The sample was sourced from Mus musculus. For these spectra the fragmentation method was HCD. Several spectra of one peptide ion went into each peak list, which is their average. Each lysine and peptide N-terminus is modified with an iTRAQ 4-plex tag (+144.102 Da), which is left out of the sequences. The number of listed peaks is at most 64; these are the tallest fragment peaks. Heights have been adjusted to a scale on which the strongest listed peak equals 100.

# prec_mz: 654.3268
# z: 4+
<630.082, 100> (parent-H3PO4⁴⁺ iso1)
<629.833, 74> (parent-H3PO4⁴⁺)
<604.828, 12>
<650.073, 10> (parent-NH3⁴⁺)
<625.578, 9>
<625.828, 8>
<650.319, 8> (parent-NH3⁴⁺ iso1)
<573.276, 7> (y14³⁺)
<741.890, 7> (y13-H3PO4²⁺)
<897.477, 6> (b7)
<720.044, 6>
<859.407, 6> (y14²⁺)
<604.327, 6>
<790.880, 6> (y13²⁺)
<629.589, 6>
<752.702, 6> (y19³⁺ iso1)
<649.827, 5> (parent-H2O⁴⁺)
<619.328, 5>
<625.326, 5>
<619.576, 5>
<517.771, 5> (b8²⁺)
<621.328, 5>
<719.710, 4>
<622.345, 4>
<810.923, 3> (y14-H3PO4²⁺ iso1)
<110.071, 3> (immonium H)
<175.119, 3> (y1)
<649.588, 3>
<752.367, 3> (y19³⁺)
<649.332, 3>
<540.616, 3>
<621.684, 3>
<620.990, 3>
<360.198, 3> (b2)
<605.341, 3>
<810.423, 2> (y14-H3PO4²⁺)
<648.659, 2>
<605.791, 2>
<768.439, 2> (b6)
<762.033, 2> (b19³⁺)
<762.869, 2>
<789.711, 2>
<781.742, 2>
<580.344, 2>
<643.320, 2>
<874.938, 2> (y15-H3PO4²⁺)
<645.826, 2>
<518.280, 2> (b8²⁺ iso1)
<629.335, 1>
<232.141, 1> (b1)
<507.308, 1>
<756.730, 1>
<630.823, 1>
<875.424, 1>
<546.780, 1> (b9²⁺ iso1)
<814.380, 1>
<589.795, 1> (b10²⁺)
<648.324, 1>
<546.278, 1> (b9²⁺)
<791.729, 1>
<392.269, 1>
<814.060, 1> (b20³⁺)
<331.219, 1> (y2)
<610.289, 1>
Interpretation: SQPPTIEHGSINLPRS(ph)SEERR - 45%; or SQPPTIEHGSINLPRSS(ph)EERR - 45%; or SQPPTIEHGS(ph)INLPRSSEERR - 10%
Species: Mus musculus